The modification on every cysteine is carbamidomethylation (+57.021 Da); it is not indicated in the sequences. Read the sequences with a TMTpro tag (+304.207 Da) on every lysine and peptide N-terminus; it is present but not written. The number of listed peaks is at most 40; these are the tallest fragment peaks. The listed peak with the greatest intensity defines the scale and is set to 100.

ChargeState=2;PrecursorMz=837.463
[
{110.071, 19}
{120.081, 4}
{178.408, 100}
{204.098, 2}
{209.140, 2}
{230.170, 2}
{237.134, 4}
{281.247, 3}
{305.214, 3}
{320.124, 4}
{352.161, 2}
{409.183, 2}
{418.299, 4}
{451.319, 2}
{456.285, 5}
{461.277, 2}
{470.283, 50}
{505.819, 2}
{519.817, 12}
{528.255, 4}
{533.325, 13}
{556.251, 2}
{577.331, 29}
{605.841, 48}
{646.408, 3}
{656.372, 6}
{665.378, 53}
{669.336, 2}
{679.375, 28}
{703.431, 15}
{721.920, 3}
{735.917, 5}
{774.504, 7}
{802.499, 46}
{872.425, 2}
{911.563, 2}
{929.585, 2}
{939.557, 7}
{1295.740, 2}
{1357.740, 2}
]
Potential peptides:
1) IDLGVHVDGFIAN (99%)
PTMs: only the fixed ones | Molecular formula: C70[13C]7H121N17[15N]2O22 | Share of listed intensity explained: 63% | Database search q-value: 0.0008 | From protein: Proliferation-associated protein 2G4 (PA2G4, Q9UQ80) | Species: Homo sapiens | Residues whose order the peaks leave open: A12-N13
Fragment annotation:
204.10,y2 +AN
872.43,y8
418.30,b1 +I
533.33,b2 +D
646.41,b3 +L
703.43,b4 +G
802.50,b5 +V
939.56,b6 +H
470.28,b6²⁺
519.82,b7²⁺ +V
577.33,b8²⁺ +D
605.84,b9²⁺ +G
1357.74,b10 +F
679.38,b10²⁺
735.92,b11²⁺ +I
461.28,b6-H2O²⁺
774.50,a5
911.56,a6
209.14,internal-VH-CO
237.13,internal-VH
320.12,internal-DGF
352.16,internal-HVD
409.18,internal-HVDG
110.07,immonium H
120.08,immonium F
305.21,cleaved tag

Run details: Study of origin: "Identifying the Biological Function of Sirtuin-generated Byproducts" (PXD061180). The sample derives from Homo sapiens. Conditions of this sample: strain: HCT116; material: cell lysate; extract: soluble fraction after 48-58 °C heat gradient; multiplexed treatments: water control, O-acetyl-ADP-ribose, ADP-ribose, nicotinamide, NAD, AMP (1 mM each). Protease: trypsin. MS/MS on Orbitrap Fusion Lumos, fragmentation by HCD.